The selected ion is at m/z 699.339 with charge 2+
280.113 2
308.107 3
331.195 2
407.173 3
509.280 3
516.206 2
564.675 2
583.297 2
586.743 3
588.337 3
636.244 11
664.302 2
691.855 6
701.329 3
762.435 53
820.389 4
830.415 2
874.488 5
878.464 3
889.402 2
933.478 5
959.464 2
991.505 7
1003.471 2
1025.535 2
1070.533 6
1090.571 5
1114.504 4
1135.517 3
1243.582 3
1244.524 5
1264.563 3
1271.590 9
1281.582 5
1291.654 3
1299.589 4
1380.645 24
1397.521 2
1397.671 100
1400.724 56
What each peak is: 509.280 -> y4; 762.435 -> y6; 991.505 -> y8; 1090.571 -> y9; 308.107 -> b2; 407.173 -> b3; 636.244 -> b5; 889.402 -> b7; 1114.504 -> b9; 280.113 -> a2; 1397.671 -> prec
Assignment: C[+57.0215]FVNDPRPQHK
Reliability: 99%
Modifications: carbamidomethylation on C1
Formula: C60H92N20O17S
Calculated mass: 1396.6670 Da
Explained intensity: 53%
Protein: Bleomycin hydrolase (Blmh, Q8R016)
Residues: 269-279
Taxon: Mus musculus
Neutral mass: 1396.663 Da
Order taken from the database: C1-F2, N4-D5, P6-R7, P8-Q9, H10-K11

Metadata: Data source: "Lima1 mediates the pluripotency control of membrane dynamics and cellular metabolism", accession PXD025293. The sample comes from Mus musculus. The study examines the role of Lima1 in mouse embryos and pluripotent stem cells, including its control by the naive pluripotency circuit and its function in membrane blebbing and mitochondrial energetics. This proteomics dataset identifies potential Lima1 interactors by proximity-dependent biotinylation followed by enrichment of biotinylated peptides. Experimental condition: treatment: proximity-dependent biotinylation of Lima1 interactors; extract: anti-biotin antibody enrichment of biotinylated peptides. Proteolytic enzyme: trypsin. Measurements were performed with timsTOF Pro as the instrument. The software merged each recognised isotope cluster into one peak at charge 1.